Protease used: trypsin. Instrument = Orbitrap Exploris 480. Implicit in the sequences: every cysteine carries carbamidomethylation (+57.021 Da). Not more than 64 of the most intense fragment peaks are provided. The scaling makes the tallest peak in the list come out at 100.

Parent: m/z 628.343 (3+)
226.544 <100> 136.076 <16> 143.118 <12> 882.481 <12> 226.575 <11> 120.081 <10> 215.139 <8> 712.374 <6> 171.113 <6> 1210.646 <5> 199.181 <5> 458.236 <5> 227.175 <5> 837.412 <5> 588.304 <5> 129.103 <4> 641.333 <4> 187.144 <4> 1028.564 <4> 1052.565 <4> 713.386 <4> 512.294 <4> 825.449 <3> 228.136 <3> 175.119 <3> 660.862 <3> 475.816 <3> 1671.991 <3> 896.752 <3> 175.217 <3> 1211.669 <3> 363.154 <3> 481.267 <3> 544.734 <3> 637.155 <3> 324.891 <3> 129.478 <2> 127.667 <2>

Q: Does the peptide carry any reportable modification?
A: Nope.

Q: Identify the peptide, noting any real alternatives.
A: GLLNFQGTGIGIAELSHR [99%]

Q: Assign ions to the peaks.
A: 143.118 [a2], 882.481 [y8], 120.081 [immonium F], 712.374 [y6], 171.113 [b2], 1210.646 [y12], 641.333 [y5], 1052.565 [y10], 512.294 [y4], 825.449 [y7], 228.136 [internal GIG], 175.119 [y1], 660.862 [y13-18(2+)]

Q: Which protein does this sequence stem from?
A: phosphoserine transaminase (DAEQUDRAFT_226702, A0A165R140, Daedalea quercina), residues 29 to 46; the same sequence is also encoded elsewhere (other genes: 1).

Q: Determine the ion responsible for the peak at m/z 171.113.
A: The peak at m/z 171.113 is b2: the first 2 residues (GL), charge 1+.

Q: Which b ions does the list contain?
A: b2.

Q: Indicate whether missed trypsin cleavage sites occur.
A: None.